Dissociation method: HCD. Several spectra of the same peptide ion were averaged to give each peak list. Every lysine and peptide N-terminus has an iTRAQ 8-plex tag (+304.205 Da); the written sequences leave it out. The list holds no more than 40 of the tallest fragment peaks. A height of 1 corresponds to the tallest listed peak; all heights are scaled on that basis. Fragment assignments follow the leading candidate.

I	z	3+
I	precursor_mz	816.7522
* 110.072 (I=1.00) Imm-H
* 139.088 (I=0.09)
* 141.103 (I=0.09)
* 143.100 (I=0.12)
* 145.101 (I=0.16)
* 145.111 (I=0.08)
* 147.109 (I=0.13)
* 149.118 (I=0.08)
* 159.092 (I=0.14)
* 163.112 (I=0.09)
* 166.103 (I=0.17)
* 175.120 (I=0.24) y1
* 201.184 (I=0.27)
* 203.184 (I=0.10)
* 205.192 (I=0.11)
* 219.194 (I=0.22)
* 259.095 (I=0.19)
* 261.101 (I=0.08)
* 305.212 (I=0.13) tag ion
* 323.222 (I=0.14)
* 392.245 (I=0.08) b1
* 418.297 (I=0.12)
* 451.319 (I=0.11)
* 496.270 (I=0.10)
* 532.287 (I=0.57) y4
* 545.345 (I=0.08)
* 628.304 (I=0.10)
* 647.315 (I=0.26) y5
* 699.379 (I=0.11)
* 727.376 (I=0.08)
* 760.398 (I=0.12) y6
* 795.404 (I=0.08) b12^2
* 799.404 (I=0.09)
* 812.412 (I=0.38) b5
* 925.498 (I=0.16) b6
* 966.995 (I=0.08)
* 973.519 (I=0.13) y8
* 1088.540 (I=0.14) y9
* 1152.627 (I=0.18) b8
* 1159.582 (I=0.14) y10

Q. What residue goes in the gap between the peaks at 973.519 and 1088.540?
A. The gap equals 115.021 and corresponds to aspartate (D), which has a residue mass of 115.027.

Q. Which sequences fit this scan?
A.
- SSFADILNHADNVIN[+0.9840]QQTR, probability 99%